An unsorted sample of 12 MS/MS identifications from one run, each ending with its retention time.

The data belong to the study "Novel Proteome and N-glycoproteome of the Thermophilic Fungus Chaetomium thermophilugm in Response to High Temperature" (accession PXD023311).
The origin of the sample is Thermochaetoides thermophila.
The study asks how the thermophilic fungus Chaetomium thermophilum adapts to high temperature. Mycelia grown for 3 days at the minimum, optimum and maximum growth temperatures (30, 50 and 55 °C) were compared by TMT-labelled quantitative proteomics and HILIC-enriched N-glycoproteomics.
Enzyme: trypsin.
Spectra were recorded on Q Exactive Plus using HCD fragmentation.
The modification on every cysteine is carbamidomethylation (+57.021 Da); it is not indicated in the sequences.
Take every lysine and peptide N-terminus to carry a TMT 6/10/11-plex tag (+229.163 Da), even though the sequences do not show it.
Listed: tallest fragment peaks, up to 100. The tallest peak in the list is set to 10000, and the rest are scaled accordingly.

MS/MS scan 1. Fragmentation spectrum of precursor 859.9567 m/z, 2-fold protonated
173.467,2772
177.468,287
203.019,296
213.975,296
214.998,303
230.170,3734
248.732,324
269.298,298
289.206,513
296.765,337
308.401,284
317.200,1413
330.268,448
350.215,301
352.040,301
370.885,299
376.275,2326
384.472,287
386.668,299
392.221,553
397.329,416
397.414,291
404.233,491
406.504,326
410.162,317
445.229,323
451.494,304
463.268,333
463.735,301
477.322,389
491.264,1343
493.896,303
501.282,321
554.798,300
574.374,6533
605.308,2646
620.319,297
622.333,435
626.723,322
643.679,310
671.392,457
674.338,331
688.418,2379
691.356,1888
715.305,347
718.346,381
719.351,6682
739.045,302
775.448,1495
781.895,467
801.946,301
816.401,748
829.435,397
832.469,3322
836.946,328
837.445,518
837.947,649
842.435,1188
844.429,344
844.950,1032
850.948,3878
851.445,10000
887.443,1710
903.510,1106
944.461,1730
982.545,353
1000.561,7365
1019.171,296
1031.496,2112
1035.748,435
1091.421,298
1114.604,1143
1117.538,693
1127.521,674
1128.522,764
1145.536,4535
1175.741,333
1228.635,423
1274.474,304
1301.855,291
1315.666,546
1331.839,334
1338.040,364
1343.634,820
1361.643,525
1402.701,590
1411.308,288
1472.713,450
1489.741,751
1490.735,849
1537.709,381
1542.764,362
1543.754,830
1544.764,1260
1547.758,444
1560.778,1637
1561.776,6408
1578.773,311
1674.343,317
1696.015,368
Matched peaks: [(376.275, "y1 +K"), (477.322, "y2 +T"), (574.374, "y3 +P"), (688.418, "y4 +N"), (775.448, "y5 +S"), (832.469, "y6 +G"), (903.510, "y7 +A"), (1000.561, "y8 +P"), (1114.604, "y9 +N"), (1228.635, "y10 +N"), (1315.666, "y11 +S"), (1402.701, "y12 +S"), (317.200, "b1 +S"), (404.233, "b2 +S"), (491.264, "b3 +S"), (605.308, "b4 +N"), (719.351, "b5 +N"), (816.401, "b6 +P"), (887.443, "b7 +A"), (944.461, "b8 +G"), (1031.496, "b9 +S"), (1145.536, "b10 +N"), (1343.634, "b12 +PT"), (671.392, "y4-NH3"), (982.545, "y8-H2O"), (1127.521, "b10-H2O"), (289.206, "a1"), (463.268, "a3"), (691.356, "a5"), (1117.538, "a10"), (850.948, "precursor-H2O++"), (851.445, "precursor-NH3++"), (230.170, "cleaved tag"), (1128.522, "b10-H2O isotope")]
Interpretation: SSSNNPAGSNPTK - near certain
Recorded at 8.5 min

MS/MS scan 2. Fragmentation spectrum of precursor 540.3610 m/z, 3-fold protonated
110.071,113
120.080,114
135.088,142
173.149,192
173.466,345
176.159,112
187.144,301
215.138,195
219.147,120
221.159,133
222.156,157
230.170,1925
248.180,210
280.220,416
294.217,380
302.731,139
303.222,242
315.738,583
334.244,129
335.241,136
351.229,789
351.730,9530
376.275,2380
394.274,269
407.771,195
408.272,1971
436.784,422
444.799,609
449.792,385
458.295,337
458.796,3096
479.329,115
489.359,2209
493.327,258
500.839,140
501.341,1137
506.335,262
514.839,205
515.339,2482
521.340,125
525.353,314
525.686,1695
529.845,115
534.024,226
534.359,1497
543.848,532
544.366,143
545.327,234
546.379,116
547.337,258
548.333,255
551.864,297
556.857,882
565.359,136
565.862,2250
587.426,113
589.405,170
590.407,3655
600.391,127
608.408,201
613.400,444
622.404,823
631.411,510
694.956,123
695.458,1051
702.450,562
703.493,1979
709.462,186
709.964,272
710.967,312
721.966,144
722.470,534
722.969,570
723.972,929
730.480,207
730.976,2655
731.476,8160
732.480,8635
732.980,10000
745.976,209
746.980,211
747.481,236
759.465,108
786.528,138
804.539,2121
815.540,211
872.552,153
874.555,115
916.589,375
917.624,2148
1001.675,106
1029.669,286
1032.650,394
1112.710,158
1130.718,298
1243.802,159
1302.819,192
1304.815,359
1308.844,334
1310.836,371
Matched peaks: [(376.275, "y1 +K"), (489.359, "y2 +L"), (590.407, "y3 +T"), (703.493, "y4 +L"), (804.539, "y5 +T"), (917.624, "y6 +I"), (1032.650, "y7 +D"), (587.426, "b1 +K"), (294.217, "b1++"), (702.450, "b2 +D"), (351.730, "b2++"), (815.540, "b3 +I"), (408.272, "b3++"), (916.589, "b4 +T"), (458.796, "b4++"), (1029.669, "b5 +L"), (515.339, "b5++"), (1130.718, "b6 +T"), (565.862, "b6++"), (1243.802, "b7 +L"), (622.404, "b7++"), (786.528, "y5-H2O"), (449.792, "b4-H2O++"), (506.335, "b5-H2O++"), (1112.710, "b6-H2O"), (556.857, "b6-H2O++"), (613.400, "b7-H2O++"), (1001.675, "a5"), (534.359, "precursor-H2O+++"), (187.144, "internal IT-CO"), (215.138, "internal IT"), (230.170, "cleaved tag")]
Interpretation: KDITLTLK - near certain
Recorded at 21.4 min

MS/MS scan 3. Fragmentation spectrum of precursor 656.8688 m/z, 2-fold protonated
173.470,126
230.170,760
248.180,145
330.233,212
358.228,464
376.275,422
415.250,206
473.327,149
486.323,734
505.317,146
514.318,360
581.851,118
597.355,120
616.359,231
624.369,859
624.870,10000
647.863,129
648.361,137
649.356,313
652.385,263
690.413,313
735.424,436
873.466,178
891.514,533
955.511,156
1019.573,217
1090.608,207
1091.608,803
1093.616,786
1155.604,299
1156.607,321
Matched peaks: [(376.275, "y1 +K"), (505.317, "y2 +E"), (652.385, "y3 +F"), (955.511, "y6 +GVM[+15.9949]"), (358.228, "b1 +Q"), (415.250, "b2 +G"), (514.318, "b3 +V"), (735.424, "y4-CH4SO"), (891.514, "y6-CH4SO"), (597.355, "b4-CH4SO"), (873.466, "b6-CH4SO"), (330.233, "a1"), (486.323, "a3"), (624.870, "precursor-CH4SO++"), (647.863, "precursor-H2O++"), (648.361, "precursor-NH3++"), (230.170, "cleaved tag")]
Interpretation: QGVM[+15.9949]FEK - near certain
Recorded at 16.4 min

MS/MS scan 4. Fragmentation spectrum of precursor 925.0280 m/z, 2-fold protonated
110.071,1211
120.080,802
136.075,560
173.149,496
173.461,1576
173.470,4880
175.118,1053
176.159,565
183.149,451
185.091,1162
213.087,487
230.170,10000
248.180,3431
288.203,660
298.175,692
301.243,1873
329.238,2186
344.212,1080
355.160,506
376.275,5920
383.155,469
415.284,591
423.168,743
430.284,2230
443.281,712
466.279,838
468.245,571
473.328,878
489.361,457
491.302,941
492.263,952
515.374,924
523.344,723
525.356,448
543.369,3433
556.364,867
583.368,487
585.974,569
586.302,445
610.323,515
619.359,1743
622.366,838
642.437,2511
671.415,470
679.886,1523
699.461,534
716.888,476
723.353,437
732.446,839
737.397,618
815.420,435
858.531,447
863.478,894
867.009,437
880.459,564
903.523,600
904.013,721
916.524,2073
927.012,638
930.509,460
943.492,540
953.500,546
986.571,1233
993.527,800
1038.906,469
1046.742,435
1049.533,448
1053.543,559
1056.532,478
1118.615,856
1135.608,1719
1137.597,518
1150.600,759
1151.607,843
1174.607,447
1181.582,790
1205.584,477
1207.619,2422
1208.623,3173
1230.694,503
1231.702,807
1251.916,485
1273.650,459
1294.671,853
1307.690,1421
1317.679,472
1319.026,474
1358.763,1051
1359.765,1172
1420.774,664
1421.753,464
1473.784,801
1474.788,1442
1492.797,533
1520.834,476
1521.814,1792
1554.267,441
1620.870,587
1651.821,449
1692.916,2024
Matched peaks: [(376.275, "y1 +K"), (491.302, "y2 +D"), (619.359, "y3 +Q"), (732.446, "y4 +L"), (863.478, "y5 +M"), (1150.600, "y8 +SAE"), (1207.619, "y9 +G"), (1520.834, "y12 +TLV"), (329.238, "b1 +V"), (430.284, "b2 +T"), (543.369, "b3 +L"), (642.437, "b4 +V"), (699.461, "b5 +G"), (986.571, "b8 +SAE"), (1230.694, "b10 +ML"), (1358.763, "b11 +Q"), (1473.784, "b12 +D"), (525.356, "b3-H2O"), (301.243, "a1"), (515.374, "a3"), (916.524, "precursor-NH3++"), (230.170, "cleaved tag"), (1151.607, "y8 isotope"), (1208.623, "y9 isotope"), (1359.765, "b11 isotope")]
Interpretation: VTLVGSAEMLQDK - near certain
Recorded at 27.7 min

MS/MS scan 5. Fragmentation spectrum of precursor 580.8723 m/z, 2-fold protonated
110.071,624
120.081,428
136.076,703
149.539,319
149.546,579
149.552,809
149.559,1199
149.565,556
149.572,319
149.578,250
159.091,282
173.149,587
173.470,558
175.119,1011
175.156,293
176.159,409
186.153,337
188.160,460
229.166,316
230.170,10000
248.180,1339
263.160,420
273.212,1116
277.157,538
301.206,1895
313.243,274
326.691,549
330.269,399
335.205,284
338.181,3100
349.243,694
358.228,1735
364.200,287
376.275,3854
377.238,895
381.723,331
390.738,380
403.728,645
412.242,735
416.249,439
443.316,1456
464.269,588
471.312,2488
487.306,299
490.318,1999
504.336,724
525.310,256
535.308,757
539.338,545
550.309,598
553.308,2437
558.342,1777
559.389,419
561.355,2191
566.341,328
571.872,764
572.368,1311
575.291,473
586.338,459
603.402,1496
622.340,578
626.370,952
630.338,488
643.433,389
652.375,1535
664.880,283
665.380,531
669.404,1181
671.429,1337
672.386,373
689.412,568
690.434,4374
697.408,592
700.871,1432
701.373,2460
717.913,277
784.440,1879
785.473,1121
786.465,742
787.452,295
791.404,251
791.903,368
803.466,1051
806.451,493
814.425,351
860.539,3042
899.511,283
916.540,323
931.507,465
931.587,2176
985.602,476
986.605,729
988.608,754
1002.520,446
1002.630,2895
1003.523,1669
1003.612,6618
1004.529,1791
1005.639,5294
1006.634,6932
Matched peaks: [(376.275, "y1 +K"), (490.318, "y2 +N"), (603.402, "y3 +L"), (690.434, "y4 +S"), (860.539, "y6 +GI"), (301.206, "b1 +A"), (358.228, "b2 +G"), (471.312, "b3 +I"), (558.342, "b4 +S"), (671.429, "b5 +L"), (785.473, "b6 +N"), (273.212, "a1"), (443.316, "a3"), (643.433, "a5"), (571.872, "precursor-H2O++"), (230.170, "cleaved tag")]
Interpretation: AGISLNK - near certain
Recorded at 17.2 min

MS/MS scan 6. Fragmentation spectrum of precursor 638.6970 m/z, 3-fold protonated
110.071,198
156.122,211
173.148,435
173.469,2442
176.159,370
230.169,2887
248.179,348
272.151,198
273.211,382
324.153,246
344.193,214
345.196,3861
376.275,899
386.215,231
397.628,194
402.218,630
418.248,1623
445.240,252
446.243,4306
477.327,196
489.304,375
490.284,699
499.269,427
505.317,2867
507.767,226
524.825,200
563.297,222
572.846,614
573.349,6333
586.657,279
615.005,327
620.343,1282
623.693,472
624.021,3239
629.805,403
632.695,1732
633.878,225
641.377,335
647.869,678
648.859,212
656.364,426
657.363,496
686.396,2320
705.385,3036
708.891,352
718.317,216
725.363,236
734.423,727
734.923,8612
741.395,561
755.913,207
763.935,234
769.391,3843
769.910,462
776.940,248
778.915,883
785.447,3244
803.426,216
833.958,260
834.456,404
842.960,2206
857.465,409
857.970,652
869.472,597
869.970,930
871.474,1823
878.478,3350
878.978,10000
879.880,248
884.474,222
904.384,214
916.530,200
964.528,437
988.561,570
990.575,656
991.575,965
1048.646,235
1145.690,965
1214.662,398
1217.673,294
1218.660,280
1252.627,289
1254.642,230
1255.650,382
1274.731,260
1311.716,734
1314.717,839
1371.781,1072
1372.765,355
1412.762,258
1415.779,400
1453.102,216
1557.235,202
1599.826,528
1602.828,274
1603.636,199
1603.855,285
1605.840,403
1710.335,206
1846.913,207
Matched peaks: [(376.275, "y1 +K"), (505.317, "y2 +E"), (620.343, "y3 +D"), (489.304, "y4++ +K"), (1048.646, "y5 +A"), (524.825, "y5++"), (1145.690, "y6 +P"), (573.349, "y6++"), (1274.731, "y7 +E"), (1371.781, "y8 +P"), (686.396, "y8++"), (734.923, "y9++ +P"), (490.284, "y9+++"), (785.447, "y10++ +T"), (345.196, "b1 +D"), (446.243, "b2 +T"), (769.391, "b5 +PPE"), (647.869, "b8++ +PAK"), (705.385, "b9++ +D"), (769.910, "b10++ +E"), (776.940, "y10-NH3++"), (418.248, "a2"), (741.395, "a5"), (632.695, "precursor-H2O+++"), (324.153, "internal PPE"), (641.377, "internal PAKD"), (230.169, "cleaved tag")]
Interpretation: DTPPEPAKDEK - near certain
Recorded at 11.1 min

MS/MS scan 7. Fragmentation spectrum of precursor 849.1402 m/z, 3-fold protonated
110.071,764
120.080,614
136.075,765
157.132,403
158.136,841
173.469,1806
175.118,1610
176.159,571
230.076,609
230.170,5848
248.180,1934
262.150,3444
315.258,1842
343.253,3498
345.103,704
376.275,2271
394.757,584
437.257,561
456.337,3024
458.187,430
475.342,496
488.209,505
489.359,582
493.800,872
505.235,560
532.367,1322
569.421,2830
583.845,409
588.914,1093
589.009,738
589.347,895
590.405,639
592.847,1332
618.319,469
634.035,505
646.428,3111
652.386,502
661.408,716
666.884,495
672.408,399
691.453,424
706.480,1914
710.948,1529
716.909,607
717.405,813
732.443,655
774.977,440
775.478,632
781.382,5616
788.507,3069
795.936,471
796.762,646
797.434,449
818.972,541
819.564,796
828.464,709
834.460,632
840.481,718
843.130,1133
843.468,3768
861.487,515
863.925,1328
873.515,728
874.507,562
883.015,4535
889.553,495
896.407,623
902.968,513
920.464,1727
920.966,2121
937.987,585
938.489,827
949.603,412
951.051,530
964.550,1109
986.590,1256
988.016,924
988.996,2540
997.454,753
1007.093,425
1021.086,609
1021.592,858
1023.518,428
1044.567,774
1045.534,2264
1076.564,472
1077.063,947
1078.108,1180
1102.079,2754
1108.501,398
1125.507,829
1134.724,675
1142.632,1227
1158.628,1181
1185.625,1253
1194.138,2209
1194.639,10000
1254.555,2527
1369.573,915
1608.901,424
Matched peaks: [(175.118, "y1 +R"), (262.150, "y2 +S"), (505.235, "y4 +NE"), (618.319, "y5 +L"), (781.382, "y6 +Y"), (896.407, "y7 +D"), (997.454, "y8 +T"), (1125.507, "y9 +Q"), (1254.555, "y10 +E"), (1369.573, "y11 +D"), (863.925, "y12++ +K"), (920.464, "y13++ +L"), (988.996, "y14++ +H"), (1045.534, "y15++ +L"), (1102.079, "y16++ +I"), (343.253, "b1 +I"), (456.337, "b2 +I"), (569.421, "b3 +L"), (706.480, "b4 +H"), (819.564, "b5 +L"), (588.914, "b6++ +K"), (646.428, "b7++ +D"), (710.948, "b8++ +E"), (774.977, "b9++ +Q"), (883.015, "b11++ +TD"), (964.550, "b12++ +Y"), (1021.086, "b13++ +L"), (1078.108, "b14++ +N"), (1142.632, "b15++ +E"), (488.209, "y4-NH3"), (874.507, "b11-NH3++"), (315.258, "a1"), (843.130, "precursor-H2O+++"), (843.468, "precursor-NH3+++"), (110.071, "immonium H"), (136.075, "immonium Y"), (230.170, "cleaved tag"), (775.478, "b9++ isotope"), (920.966, "y13++ isotope"), (1021.592, "b13++ isotope")]
Interpretation: IILHLKDEQTDYLNESR - near certain
Recorded at 23.5 min

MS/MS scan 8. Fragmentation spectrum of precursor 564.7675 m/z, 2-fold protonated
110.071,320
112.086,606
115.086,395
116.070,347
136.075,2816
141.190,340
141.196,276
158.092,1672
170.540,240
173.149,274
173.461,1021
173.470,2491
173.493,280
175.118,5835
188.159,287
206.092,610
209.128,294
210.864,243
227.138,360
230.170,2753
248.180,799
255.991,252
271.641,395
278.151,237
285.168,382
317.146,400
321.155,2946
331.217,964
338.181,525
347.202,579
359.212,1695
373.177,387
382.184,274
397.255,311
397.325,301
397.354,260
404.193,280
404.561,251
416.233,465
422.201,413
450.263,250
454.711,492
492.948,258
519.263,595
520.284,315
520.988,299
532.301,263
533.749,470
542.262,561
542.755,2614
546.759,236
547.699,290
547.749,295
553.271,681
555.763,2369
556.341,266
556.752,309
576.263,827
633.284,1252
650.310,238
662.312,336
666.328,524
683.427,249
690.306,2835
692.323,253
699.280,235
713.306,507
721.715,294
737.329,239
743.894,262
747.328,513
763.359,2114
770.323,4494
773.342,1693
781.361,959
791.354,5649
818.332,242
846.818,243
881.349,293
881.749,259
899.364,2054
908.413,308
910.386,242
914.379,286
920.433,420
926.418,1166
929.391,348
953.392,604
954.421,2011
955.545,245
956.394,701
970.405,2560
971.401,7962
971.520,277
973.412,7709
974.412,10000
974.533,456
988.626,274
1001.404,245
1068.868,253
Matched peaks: [(175.118, "y1 +R"), (338.181, "y2 +Y"), (553.271, "y5 +GGT"), (713.306, "y6 +C"), (770.323, "y7 +G"), (359.212, "b1 +E"), (416.233, "b2 +G"), (576.263, "b3 +C"), (633.284, "b4 +G"), (690.306, "b5 +G"), (791.354, "b6 +T"), (954.421, "b7 +Y"), (158.092, "y1-NH3"), (321.155, "y2-NH3"), (422.201, "y3-NH3"), (773.342, "b6-H2O"), (331.217, "a1"), (662.312, "a5"), (763.359, "a6"), (926.418, "a7"), (555.763, "precursor-H2O++"), (112.086, "immonium R-NH3"), (136.075, "immonium Y"), (230.170, "cleaved tag")]
Interpretation: EGCGGTYR - near certain
Recorded at 7.4 min

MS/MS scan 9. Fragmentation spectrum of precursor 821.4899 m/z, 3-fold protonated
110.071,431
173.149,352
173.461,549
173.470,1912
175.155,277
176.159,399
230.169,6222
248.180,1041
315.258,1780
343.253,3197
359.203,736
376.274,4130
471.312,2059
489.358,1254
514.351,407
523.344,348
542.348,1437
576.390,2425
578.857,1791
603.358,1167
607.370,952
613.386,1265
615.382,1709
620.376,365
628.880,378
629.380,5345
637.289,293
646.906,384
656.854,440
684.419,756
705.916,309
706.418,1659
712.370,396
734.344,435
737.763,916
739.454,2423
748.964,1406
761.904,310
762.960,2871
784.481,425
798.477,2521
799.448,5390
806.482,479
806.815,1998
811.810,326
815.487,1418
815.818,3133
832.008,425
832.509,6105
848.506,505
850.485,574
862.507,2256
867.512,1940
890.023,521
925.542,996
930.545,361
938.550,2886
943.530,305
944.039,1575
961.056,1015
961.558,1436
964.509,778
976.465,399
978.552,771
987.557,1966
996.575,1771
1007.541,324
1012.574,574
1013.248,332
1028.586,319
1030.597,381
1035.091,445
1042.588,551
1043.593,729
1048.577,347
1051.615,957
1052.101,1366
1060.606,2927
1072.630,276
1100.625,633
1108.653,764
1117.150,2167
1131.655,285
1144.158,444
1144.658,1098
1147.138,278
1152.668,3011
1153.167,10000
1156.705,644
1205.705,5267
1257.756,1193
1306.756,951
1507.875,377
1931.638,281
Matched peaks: [(376.274, "y1 +K"), (489.358, "y2 +I"), (576.390, "y3 +S"), (739.454, "y4 +Y"), (867.512, "y5 +Q"), (938.550, "y6 +A"), (1108.653, "y8 +GL"), (1205.705, "y9 +P"), (603.358, "y9++"), (1306.756, "y10 +T"), (832.509, "y11++ +K"), (890.023, "y12++ +D"), (925.542, "y13++ +A"), (961.056, "y14++ +A"), (996.575, "y15++ +A"), (1060.606, "y16++ +Q"), (343.253, "b1 +I"), (471.312, "b2 +Q"), (542.348, "b3 +A"), (613.386, "b4 +A"), (684.419, "b5 +A"), (799.448, "b6 +D"), (1156.705, "b7 +K"), (578.857, "b7++"), (1257.756, "b8 +T"), (629.380, "b8++"), (706.418, "b10++ +PG"), (762.960, "b11++ +L"), (798.477, "b12++ +A"), (862.507, "b13++ +Q"), (944.039, "b14++ +Y"), (987.557, "b15++ +S"), (850.485, "y5-NH3"), (1052.101, "y16-NH3++"), (620.376, "b8-H2O++"), (1507.875, "b11-NH3"), (978.552, "b15-H2O++"), (1035.091, "b16-H2O++"), (315.258, "a1"), (514.351, "a3"), (815.487, "precursor-H2O+++"), (815.818, "precursor-NH3+++"), (230.169, "cleaved tag"), (961.558, "y14++ isotope")]
Interpretation: IQAAADKTPGLAQYSIK - near certain
Recorded at 22.4 min

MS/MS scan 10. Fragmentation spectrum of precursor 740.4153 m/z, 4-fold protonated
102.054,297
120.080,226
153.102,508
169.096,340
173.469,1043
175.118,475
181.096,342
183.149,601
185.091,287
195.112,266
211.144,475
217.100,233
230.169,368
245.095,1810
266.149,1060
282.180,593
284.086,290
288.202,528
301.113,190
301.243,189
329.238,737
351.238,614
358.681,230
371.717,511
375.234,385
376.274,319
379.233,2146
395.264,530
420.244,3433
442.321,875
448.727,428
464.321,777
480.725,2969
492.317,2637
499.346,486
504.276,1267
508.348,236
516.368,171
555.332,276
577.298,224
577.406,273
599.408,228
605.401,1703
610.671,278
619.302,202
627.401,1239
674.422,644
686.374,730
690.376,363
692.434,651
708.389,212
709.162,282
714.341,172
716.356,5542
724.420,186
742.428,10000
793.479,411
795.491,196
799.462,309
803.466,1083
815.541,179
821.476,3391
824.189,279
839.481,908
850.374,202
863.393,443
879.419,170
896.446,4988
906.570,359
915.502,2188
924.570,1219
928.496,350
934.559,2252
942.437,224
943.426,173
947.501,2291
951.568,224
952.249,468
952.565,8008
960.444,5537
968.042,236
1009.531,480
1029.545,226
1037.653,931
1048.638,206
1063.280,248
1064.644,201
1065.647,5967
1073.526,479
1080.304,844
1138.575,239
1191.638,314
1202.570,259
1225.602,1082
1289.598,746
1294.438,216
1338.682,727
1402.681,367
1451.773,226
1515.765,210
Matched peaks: [(175.118, "y1 +R"), (288.202, "y2 +L"), (375.234, "y3 +S"), (504.276, "y4 +E"), (619.302, "y5 +D"), (716.356, "y6 +P"), (358.681, "y6++"), (863.393, "y7 +M[+15.9949]"), (960.444, "y8 +P"), (480.725, "y8++"), (1073.526, "y9 +I"), (1202.570, "y10 +E"), (1289.598, "y11 +S"), (1402.681, "y12 +I"), (1515.765, "y13 +L"), (947.501, "y17++"), (329.238, "b1 +V"), (442.321, "b2 +L"), (499.346, "b3 +G"), (627.401, "b4 +Q"), (742.428, "b5 +D"), (839.481, "b6 +P"), (952.565, "b7 +L"), (1065.647, "b8 +I"), (896.446, "y8-CH4SO"), (942.437, "y8-H2O"), (448.727, "y8-CH4SO++"), (1009.531, "y9-CH4SO"), (1138.575, "y10-CH4SO"), (1225.602, "y11-CH4SO"), (1338.682, "y12-CH4SO"), (1451.773, "y13-CH4SO"), (915.502, "y17-CH4SO++"), (724.420, "b5-H2O"), (821.476, "b6-H2O"), (934.559, "b7-H2O"), (301.243, "a1"), (599.408, "a4"), (924.570, "a7"), (1037.653, "a8"), (169.096, "internal PA"), (183.149, "internal PL-CO"), (195.112, "internal PP"), (211.144, "internal PL"), (217.100, "internal PM[+15.9949]-CO"), (245.095, "internal PM[+15.9949]"), (266.149, "internal PPA"), (282.180, "internal PAL"), (301.113, "internal GQD"), (379.233, "internal IPPA"), (395.264, "internal PALL"), (492.317, "internal PPALL"), (508.348, "internal PALLI"), (605.401, "internal PPALLI"), (102.054, "immonium E"), (230.169, "cleaved tag")]
Interpretation: VLGQDPLIPPALLISEIPM[+15.9949]PDESLR - near certain
Recorded at 35.9 min

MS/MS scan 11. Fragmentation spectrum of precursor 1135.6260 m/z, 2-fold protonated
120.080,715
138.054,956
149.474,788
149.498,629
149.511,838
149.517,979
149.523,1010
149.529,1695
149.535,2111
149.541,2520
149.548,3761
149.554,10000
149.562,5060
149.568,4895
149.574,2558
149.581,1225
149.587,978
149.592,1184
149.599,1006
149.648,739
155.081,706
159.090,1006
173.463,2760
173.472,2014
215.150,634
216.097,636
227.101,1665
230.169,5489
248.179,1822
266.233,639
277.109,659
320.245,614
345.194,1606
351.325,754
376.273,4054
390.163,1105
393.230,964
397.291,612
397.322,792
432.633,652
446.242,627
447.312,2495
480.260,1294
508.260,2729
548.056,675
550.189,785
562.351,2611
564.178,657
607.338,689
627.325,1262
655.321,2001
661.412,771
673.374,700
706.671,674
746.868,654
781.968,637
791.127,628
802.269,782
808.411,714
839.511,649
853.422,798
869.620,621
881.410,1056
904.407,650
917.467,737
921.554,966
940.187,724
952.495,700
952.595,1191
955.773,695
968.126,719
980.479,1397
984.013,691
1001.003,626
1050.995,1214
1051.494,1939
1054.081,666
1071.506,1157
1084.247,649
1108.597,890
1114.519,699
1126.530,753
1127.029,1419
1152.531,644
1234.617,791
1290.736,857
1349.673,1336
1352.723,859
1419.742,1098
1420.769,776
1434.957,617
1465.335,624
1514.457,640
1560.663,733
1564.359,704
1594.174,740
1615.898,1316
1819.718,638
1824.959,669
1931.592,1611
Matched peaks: [(376.273, "y1 +K"), (447.312, "y2 +A"), (562.351, "y3 +D"), (661.412, "y4 +V"), (921.554, "y6 +FL"), (1290.736, "y10"), (1615.898, "y13 +PEV"), (345.194, "b1 +D"), (508.260, "b2 +Y"), (655.321, "b3 +F"), (881.410, "b5 +PE"), (980.479, "b6 +V"), (1349.673, "b10"), (480.260, "a2"), (627.325, "a3"), (853.422, "a5"), (952.495, "a6"), (120.080, "immonium F"), (230.169, "cleaved tag")]
Interpretation: DYFPEVNGVVFLVDAK - near certain
Recorded at 34.8 min

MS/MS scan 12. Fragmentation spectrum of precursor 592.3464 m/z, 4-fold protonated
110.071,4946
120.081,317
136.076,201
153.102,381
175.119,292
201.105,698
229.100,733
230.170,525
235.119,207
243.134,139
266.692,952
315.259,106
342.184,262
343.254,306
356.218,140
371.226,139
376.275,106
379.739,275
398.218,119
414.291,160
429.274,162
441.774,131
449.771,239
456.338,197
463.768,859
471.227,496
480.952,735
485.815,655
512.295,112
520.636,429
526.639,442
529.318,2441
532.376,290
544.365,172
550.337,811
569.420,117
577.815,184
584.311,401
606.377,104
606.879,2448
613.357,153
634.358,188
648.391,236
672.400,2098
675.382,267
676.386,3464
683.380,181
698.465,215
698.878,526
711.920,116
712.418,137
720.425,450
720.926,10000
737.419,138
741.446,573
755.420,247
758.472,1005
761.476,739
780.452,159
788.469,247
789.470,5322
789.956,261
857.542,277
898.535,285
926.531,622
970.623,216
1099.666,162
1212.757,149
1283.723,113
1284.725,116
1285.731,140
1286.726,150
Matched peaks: [(175.119, "y1 +R"), (532.376, "y2 +K"), (266.692, "y2++"), (758.472, "y4 +PE"), (379.739, "y4++"), (857.542, "y5 +V"), (429.274, "y5++"), (970.623, "y6 +L"), (485.815, "y6++"), (1099.666, "y7 +E"), (550.337, "y7++"), (1212.757, "y8 +L"), (606.879, "y8++"), (672.400, "y9++ +M"), (720.926, "y10++ +P"), (480.952, "y10+++"), (526.639, "y11+++ +H"), (613.357, "y13+++ +FL"), (675.382, "y15+++ +AD"), (343.254, "b1 +I"), (414.291, "b2 +A"), (529.318, "b3 +D"), (676.386, "b4 +F"), (789.470, "b5 +L"), (926.531, "b6 +H"), (463.768, "b6++"), (512.295, "b7++ +P"), (577.815, "b8++ +M"), (634.358, "b9++ +L"), (698.878, "b10++ +E"), (755.420, "b11++ +L"), (741.446, "y4-NH3"), (371.226, "y4-NH3++"), (711.920, "y10-H2O++"), (712.418, "y10-NH3++"), (780.452, "y11-H2O++"), (315.259, "a1"), (648.391, "a4"), (761.476, "a5"), (898.535, "a6"), (201.105, "internal PM-CO"), (229.100, "internal PM"), (235.119, "internal HP"), (243.134, "internal LE"), (342.184, "internal PML"), (356.218, "internal LEL"), (398.218, "internal FLH"), (471.227, "internal PMLE"), (584.311, "internal PMLEL"), (683.380, "internal PMLELV"), (110.071, "immonium H"), (120.081, "immonium F"), (230.170, "cleaved tag")]
Interpretation: IADFLHPMLELVPEKR - near certain
Recorded at 33.0 min